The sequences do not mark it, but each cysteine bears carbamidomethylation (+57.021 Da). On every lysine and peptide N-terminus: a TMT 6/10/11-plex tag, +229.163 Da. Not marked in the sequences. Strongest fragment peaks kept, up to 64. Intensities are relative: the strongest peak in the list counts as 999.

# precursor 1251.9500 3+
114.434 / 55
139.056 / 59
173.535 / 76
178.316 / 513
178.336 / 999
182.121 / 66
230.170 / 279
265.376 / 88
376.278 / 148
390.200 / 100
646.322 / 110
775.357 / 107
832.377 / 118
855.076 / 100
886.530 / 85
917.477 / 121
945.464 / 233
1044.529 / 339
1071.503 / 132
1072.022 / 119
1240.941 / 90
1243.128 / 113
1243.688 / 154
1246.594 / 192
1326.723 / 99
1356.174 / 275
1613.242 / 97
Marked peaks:
| m/z | ion |
|---|---|
| 376.278 | y1 |
| 886.530 | y5 |
| 390.200 | b1 |
| 646.322 | b3 |
| 775.357 | b4 |
| 832.377 | b5 |
| 945.464 | b6 |
| 1044.529 | b7 |
| 1071.503 | b17(2+) |
| 230.170 | cleaved tag |
Ranking:
1) CQQEGLVPEGGVEEERDHWQQFYFLSK (confidence 90%)
Modifications: only the fixed ones
Molecular formula: C162[13C]8H251N41[15N]2O51S
Theoretical neutral mass: 3752.8299 Da
Precursor mass error: -0.5 ppm
Intensity explained: 34%
Bond coverage: 9 of 26
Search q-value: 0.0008
From protein: F-box only protein 2 (FBXO2, Q9UK22)
Taxon: Homo sapiens
Neutral mass: 3752.828 Da

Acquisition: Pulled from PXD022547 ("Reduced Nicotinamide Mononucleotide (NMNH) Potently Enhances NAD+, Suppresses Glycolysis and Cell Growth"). The sample comes from Homo sapiens. Conditions of this sample: material: cultured cells. For digestion, trypsin was used. Acquisition details: instrument Orbitrap Fusion Lumos, fragmentation HCD.